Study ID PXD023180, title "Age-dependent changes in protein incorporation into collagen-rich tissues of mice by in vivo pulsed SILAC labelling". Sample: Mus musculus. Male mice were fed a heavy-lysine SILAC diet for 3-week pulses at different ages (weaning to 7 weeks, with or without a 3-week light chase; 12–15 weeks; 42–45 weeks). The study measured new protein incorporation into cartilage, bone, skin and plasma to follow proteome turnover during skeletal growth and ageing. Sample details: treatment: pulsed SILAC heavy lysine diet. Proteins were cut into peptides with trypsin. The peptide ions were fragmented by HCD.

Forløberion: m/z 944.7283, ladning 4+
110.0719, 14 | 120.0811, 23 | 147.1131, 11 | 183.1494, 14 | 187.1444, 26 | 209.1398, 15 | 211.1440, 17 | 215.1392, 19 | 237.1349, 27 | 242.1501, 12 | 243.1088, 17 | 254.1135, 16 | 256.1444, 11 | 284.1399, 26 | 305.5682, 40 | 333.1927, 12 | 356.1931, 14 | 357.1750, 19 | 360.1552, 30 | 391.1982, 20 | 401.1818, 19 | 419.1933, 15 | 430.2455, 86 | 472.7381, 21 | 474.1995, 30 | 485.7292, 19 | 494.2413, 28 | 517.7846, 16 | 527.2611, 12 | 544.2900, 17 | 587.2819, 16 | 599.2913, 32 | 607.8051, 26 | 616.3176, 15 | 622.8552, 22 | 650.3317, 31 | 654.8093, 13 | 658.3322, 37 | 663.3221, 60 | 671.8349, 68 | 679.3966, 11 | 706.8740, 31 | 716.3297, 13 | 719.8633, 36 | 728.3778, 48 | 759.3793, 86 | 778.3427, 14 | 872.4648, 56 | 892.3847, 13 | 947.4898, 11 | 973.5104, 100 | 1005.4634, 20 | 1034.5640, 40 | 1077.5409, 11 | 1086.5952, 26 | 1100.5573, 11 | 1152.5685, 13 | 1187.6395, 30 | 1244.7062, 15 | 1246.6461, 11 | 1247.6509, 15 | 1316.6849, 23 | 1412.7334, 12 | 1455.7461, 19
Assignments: 110.0719 is imm. H, 120.0811 is imm. F, 147.1131 is y1, 183.1494 is int. LP-CO, 187.1444 is int. TL-CO, 209.1398 is a2, 211.1440 is int. LP, 215.1392 is int. TL, 237.1349 is b2, 242.1501 is int. QL, 243.1088 is int. NQ, 256.1444 is int. PW-CO, 284.1399 is int. PW, 333.1927 is y2, 356.1931 is int. LNQ, 357.1750 is int. NLE, 360.1552 is int. PFD, 419.1933 is int. PSSF, 430.2455 is y3, 474.1995 is int. PFDN, 485.7292 is b8-NH3++, 494.2413 is b8++, 527.2611 is y4-NH3, 544.2900 is y4, 587.2819 is int. PFDNL, 599.2913 is b10-NH3++, 607.8051 is b10++, 650.3317 is y11-NH3++, 658.3322 is y5, 663.3221 is b11-NH3++, 671.8349 is b11++, 706.8740 is y12-NH3++, 716.3297 is int. PFDNLE, 719.8633 is b12-NH3++, 728.3778 is b12++, 759.3793 is y6, 872.4648 is y7, 973.5104 is y8, 1086.5952 is y9, 1100.5573 is b9, 1152.5685 is y20-NH3++, 1187.6395 is y10, 1316.6849 is y11, 1412.7334 is y12-NH3, 1455.7461 is b12
Hits:
- HVHLDNNR[Deamidated]LNQLPSSFPFDNLETLTLTNNPWK [more likely than not]
- HVHLDN[Deamidated]NRLNQLPSSFPFDNLETLTLTNNPWK [less likely]
Localization is not certain.
Source protein: Chondroadherin (Chad, O55226); Location: 271-302; Species: Mus musculus; Observed mass: 3774.884 Da